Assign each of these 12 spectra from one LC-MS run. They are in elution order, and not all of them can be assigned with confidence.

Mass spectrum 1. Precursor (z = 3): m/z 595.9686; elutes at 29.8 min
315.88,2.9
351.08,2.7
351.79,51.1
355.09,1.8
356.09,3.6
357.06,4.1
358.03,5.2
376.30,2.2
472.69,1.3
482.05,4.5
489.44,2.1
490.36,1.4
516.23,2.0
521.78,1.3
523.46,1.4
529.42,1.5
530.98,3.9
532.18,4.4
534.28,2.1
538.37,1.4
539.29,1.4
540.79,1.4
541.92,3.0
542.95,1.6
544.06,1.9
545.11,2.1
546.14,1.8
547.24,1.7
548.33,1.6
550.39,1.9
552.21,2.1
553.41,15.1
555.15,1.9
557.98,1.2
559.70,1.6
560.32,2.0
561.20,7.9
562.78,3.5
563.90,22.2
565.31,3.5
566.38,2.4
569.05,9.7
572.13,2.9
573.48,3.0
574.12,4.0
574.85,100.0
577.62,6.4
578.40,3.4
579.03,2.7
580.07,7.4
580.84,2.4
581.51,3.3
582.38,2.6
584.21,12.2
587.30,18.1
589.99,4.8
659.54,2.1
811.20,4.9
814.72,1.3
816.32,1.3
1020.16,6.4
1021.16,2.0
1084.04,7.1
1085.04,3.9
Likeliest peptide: (tmt)-K(tmt)DPYPEEM(ox)M(ox)R
Estimated confidence: fair
Close rivals: none close
Assignments: 587.30 (b1); 351.79 (b2^2); 659.54 (b7^2)

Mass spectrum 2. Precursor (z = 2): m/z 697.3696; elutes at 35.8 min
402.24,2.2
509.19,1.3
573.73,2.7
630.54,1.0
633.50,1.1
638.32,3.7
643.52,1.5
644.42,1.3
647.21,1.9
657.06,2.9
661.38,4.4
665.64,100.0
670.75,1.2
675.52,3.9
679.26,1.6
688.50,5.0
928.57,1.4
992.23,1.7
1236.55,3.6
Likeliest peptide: (tmt)-GDSQTM(ox)LLQR
Estimated confidence: tentative
Close rivals: none close
Assignments: 402.24 (b2); 688.50 (precursor-H2O^2)

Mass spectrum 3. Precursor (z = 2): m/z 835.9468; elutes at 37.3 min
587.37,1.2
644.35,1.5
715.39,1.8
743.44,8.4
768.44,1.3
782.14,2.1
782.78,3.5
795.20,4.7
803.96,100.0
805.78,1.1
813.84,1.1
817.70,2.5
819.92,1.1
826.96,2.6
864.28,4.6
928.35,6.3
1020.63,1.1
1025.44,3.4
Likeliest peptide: (tmt)-TQQGVPGQPM(ox)NLR
Estimated confidence: good
Close rivals: none close
Bonds covered: 4 of 12
Order not shown by the fragments: T1-Q3, P6-Q8, P9-R13
Assignments: 928.35 (y8); 587.37 (b3); 644.35 (b4); 743.44 (b5); 1025.44 (b8); 826.96 (precursor-H2O^2)

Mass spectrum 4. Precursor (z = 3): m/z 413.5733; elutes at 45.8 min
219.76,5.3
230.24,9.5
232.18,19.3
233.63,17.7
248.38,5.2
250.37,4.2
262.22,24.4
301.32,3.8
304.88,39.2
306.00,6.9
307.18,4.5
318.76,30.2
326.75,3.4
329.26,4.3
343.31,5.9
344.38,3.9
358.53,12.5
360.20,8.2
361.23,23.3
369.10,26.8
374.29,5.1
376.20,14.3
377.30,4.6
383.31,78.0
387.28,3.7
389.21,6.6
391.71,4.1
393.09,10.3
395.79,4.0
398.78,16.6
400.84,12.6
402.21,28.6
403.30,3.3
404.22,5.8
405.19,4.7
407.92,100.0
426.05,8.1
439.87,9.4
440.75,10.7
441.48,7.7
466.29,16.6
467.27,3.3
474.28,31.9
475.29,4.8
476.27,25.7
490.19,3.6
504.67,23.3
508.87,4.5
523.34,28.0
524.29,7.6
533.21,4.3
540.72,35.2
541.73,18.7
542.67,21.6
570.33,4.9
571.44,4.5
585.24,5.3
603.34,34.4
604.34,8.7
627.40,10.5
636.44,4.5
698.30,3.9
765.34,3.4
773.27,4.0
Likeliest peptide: (tmt)-VHGLEIEGR
Estimated confidence: firm
Close rivals: none close
Bonds covered: 7 of 8
Order not shown by the fragments: G8-R9
Assignments: 232.18 (y2); 361.23 (y3); 474.28 (y4); 603.34 (y5); 387.28 (y7^2); 329.26 (b1); 466.29 (b2); 233.63 (b2^2); 523.34 (b3); 262.22 (b3^2); 636.44 (b4); 318.76 (b4^2); 383.31 (b5^2); 439.87 (b6^2); 301.32 (a1); 407.92 (precursor-H2O^3); 467.27 (b2+i); 475.29 (y4+i); 524.29 (b3+i); 604.34 (y5+i)

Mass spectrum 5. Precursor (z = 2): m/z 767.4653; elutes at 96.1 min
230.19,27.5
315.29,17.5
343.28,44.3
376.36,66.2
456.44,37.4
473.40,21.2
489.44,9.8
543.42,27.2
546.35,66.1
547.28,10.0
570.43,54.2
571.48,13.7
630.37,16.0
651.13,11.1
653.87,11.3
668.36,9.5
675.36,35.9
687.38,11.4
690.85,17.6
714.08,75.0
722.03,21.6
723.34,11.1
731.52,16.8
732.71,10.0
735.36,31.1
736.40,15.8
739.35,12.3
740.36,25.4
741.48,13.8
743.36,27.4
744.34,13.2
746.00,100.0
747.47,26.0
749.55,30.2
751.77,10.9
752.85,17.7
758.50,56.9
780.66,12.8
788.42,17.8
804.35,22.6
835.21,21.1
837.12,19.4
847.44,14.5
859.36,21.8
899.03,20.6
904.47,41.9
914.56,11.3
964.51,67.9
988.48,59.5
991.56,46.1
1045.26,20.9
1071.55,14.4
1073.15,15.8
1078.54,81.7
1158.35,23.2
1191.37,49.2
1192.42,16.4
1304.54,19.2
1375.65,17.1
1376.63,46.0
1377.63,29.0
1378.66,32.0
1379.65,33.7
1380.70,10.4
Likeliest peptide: (tmt)-LLSSGTAEGLK(tmt)
Estimated confidence: firm
Close rivals: none close
Bonds covered: 10 of 10
Order not shown by the fragments: none
Assignments: 376.36 (y1); 489.44 (y2); 546.35 (y3); 675.36 (y4); 847.44 (y6); 904.47 (y7); 991.56 (y8); 1078.54 (y9); 1191.37 (y10); 343.28 (b1); 456.44 (b2); 543.42 (b3); 630.37 (b4); 687.38 (b5); 788.42 (b6); 859.36 (b7); 988.48 (b8); 315.29 (a1); 758.50 (precursor-H2O^2); 547.28 (y3+i); 1192.42 (y10+i)

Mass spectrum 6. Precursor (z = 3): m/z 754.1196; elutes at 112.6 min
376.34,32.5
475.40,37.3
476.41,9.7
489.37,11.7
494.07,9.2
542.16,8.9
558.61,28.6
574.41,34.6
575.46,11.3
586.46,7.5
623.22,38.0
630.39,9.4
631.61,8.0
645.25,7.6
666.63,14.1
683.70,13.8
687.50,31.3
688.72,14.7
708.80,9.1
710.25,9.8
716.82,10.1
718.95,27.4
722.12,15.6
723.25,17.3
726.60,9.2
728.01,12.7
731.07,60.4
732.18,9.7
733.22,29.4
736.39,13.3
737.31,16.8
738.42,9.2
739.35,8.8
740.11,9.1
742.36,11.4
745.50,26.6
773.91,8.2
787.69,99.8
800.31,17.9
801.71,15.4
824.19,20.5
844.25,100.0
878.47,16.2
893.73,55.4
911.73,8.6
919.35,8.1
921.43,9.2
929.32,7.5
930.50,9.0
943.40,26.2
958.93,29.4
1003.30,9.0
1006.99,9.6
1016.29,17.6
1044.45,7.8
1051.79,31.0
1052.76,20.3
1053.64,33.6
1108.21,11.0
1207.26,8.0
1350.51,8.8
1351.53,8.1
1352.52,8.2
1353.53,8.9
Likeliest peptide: (tmt)-DGQK(tmt)VEESELLVVK(tmt)
Estimated confidence: firm
Close rivals: none close
Bonds covered: 11 of 13
Order not shown by the fragments: Q3-V5
Assignments: 376.34 (y1); 475.40 (y2); 574.41 (y3); 687.50 (y4); 930.50 (y12^2); 958.93 (y13^2); 494.07 (b5^2); 558.61 (b6^2); 623.22 (b7^2); 666.63 (b8^2); 731.07 (b9^2); 787.69 (b10^2); 844.25 (b11^2); 893.73 (b12^2); 943.40 (b13^2); 722.12 (b9-H2O^2); 476.41 (y2+i); 575.46 (y3+i)

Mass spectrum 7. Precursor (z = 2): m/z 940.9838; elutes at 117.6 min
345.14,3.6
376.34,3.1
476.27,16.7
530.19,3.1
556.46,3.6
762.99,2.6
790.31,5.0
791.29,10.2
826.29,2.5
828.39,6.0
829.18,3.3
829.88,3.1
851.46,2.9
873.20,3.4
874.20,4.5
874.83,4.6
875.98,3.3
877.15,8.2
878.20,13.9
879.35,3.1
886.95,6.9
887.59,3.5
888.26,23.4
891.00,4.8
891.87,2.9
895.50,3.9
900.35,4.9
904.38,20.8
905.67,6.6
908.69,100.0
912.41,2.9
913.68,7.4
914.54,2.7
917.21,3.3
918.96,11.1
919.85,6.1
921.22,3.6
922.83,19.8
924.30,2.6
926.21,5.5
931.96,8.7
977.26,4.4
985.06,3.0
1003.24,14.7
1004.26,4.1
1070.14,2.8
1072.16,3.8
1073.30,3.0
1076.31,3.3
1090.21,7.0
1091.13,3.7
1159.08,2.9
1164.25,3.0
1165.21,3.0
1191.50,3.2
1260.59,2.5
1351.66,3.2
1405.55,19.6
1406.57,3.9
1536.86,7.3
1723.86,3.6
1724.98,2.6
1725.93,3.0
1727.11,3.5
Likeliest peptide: (tmt)-DGQC(cam)TLVSSLDSTLR
Estimated confidence: firm
Close rivals: none close
Bonds covered: 6 of 14
Order not shown by the fragments: G2-Q3, T5-L6, S8-D11, S12-R15
Assignments: 476.27 (y4); 878.20 (y8); 977.26 (y9); 1191.50 (y11); 1351.66 (y12); 345.14 (b1); 530.19 (b3); 904.38 (b6); 1003.24 (b7); 1405.55 (b11); 791.29 (y7 or b5); 931.96 (precursor-H2O^2); 879.35 (y8+i); 1004.26 (b7+i); 1406.57 (b11+i)

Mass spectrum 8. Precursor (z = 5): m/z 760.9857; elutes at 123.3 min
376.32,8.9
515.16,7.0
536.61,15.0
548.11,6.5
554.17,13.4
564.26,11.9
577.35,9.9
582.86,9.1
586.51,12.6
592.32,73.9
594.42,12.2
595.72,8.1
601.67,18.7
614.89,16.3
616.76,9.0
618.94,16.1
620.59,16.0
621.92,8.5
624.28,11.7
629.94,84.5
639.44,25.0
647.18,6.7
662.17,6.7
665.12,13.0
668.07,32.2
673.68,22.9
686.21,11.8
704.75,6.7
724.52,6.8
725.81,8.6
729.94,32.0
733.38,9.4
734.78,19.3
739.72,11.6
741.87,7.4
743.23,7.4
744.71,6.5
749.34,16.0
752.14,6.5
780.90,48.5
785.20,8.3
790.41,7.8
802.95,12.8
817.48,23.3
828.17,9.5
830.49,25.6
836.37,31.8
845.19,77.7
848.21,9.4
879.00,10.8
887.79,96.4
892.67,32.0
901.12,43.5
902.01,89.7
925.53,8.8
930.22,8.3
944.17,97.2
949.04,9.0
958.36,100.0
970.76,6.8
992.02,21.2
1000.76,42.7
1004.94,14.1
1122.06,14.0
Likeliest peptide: (tmt)-LNHPVTHVDQSSDNIIIETLNHEHYEC(cam)K(tmt)
Estimated confidence: firm
Close rivals: none close
Bonds covered: 12 of 27
Order not shown by the fragments: L1-H3, P4-V5, T6-V8, S11-D13, T19-C27
Assignments: 376.32 (y1); 845.19 (y11^2); 594.42 (b3); 790.41 (b5); 564.26 (b8^2); 621.92 (b9^2); 686.21 (b10^2); 830.49 (b13^2); 887.79 (b14^2); 592.32 (b14^3); 944.17 (b15^2); 629.94 (b15^3); 1000.76 (b16^2); 1122.06 (b18^2); 577.35 (b3-NH3)

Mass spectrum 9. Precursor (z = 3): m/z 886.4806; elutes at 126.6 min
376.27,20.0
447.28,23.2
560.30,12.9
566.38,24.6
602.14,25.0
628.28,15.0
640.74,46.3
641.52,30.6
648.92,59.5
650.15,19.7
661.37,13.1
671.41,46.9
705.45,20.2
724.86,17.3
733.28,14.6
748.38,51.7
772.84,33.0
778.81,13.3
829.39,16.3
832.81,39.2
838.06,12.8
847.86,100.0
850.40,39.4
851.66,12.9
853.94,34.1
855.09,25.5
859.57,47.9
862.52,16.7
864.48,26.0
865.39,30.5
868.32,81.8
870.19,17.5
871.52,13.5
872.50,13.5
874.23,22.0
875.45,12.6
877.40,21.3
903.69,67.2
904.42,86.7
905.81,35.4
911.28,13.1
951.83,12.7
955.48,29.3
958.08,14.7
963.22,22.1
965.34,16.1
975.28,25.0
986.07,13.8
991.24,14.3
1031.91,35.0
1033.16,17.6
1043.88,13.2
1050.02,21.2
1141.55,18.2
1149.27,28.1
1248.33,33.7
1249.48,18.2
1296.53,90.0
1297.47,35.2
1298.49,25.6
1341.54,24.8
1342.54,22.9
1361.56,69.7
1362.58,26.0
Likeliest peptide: (tmt)-DSAVMDDSVVIPSHQVSTLAK(tmt)
Estimated confidence: firm
Close rivals: none close
Bonds covered: 12 of 20
Order not shown by the fragments: D1-V4, S8-V9, P12-H14, Q15-V16
Assignments: 376.27 (y1); 447.28 (y2); 560.30 (y3); 661.37 (y4); 748.38 (y5); 975.28 (y7); 1296.53 (y10); 648.92 (y10^2); 705.45 (y11^2); 847.86 (y14^2); 602.14 (b4); 733.28 (b5); 1149.27 (b9); 1248.33 (b10); 1361.56 (b11); 955.48 (b16^2); 1141.55 (b20^2); 829.39 (y6-H2O); 832.81 (b14-H2O^2); 905.81 (b15^2 or y15^2); 963.22 (b7 or y16^2); 1249.48 (b10+i); 1297.47 (y10+i); 1362.58 (b11+i)

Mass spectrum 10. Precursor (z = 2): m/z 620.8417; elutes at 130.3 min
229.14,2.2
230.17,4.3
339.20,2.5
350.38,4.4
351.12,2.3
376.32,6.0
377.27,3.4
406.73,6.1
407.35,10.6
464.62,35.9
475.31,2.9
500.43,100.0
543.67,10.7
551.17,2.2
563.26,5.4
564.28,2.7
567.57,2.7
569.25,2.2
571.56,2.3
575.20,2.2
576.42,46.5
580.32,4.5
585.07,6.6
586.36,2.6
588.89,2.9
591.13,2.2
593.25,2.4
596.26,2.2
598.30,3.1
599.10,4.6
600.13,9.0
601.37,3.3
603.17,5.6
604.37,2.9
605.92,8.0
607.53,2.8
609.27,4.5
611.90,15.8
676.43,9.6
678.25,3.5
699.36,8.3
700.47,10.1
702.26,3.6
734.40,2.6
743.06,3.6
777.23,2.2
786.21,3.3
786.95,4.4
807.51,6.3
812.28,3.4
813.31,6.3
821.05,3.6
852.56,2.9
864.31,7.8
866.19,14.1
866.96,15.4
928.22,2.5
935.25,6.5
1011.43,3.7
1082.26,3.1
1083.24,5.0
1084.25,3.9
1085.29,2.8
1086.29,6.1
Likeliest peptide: (tmt)-FSVLMQMR
Estimated confidence: firm
Close rivals: none close
Bonds covered: 5 of 7
Order not shown by the fragments: Q6-R8
Assignments: 678.25 (y5); 864.31 (y7); 464.62 (b2); 563.26 (b3); 676.43 (b4); 807.51 (b5); 611.90 (precursor-H2O^2); 564.28 (b3+i)

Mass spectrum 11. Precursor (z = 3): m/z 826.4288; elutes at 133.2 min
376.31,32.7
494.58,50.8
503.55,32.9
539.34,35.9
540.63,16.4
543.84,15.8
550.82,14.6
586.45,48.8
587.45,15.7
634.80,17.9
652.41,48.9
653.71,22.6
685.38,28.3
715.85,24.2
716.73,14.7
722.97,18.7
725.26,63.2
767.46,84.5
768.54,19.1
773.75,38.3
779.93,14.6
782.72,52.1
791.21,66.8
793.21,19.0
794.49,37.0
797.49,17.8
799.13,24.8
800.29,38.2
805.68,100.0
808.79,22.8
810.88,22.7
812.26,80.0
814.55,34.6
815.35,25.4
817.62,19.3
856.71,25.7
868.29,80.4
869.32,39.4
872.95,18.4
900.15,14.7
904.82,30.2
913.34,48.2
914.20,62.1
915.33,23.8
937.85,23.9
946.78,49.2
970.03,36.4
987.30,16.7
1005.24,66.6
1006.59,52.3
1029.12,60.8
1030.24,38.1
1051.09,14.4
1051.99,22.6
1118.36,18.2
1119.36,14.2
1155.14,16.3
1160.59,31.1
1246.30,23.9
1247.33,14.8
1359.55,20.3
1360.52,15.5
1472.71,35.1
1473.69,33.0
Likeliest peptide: (tmt)-QLDVNDDGC(cam)ILHTDLYK(tmt)
Estimated confidence: firm
Close rivals: none close
Bonds covered: 12 of 16
Order not shown by the fragments: Q1-D3, N5-D6, C9-I10
Assignments: 376.31 (y1); 539.34 (y2); 652.41 (y3); 767.46 (y4); 868.29 (y5); 503.55 (y6^2); 725.26 (y10^2); 782.72 (y11^2); 946.78 (y14^2); 586.45 (b3); 685.38 (b4); 543.84 (b8^2); 1359.55 (b10); 1472.71 (b11); 805.68 (b12^2); 913.34 (b14^2); 970.03 (b15^2); 715.85 (y10-H2O^2); 587.45 (b3+i); 768.54 (y4+i); 869.32 (y5+i); 1360.52 (b10+i); 1473.69 (b11+i)

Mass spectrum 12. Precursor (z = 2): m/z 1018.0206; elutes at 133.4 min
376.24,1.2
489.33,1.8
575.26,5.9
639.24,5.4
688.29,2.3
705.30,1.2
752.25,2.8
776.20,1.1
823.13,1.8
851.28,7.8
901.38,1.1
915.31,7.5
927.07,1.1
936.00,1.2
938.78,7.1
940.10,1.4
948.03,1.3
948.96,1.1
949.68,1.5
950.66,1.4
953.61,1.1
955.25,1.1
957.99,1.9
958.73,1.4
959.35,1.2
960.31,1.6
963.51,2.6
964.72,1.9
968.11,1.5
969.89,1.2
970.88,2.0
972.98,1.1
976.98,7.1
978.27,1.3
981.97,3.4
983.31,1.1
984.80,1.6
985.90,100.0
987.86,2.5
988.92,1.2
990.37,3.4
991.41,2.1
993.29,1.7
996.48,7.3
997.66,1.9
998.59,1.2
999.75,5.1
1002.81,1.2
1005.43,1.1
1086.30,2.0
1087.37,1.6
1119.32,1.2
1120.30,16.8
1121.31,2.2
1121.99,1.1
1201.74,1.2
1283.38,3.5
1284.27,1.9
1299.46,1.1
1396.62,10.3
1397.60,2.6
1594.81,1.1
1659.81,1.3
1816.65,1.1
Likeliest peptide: (tmt)-FM(ox)DLYPC(cam)SASELK(tmt)
Estimated confidence: firm
Close rivals: none close
Bonds covered: 4 of 12
Order not shown by the fragments: F1-D3, P6-A9, S10-K13
Assignments: 705.30 (y4); 1120.30 (y8); 1396.62 (y10); 639.24 (b3); 752.25 (b4); 915.31 (b5); 688.29 (y4-NH3); 1121.31 (y8+i); 1397.60 (y10+i)

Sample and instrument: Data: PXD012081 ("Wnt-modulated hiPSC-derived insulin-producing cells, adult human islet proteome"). Taxon: Homo sapiens. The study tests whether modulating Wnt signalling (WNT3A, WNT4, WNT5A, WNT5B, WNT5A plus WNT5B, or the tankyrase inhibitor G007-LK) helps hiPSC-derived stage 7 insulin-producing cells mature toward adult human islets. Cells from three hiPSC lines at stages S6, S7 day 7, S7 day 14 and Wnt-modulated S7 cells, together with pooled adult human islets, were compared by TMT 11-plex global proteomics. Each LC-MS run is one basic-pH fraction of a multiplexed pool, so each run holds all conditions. Sample details: run type: fraction series; material: hiPSC-derived pancreatic endocrine cells and adult pancreatic islets (mixed in TMT pool); extract: basic pH reversed-phase peptide fraction. Protease used: trypsin. Spectra were acquired by CID fragmentation; the instrument was Orbitrap Fusion. Fragment m/z values are accurate only to about 0.5.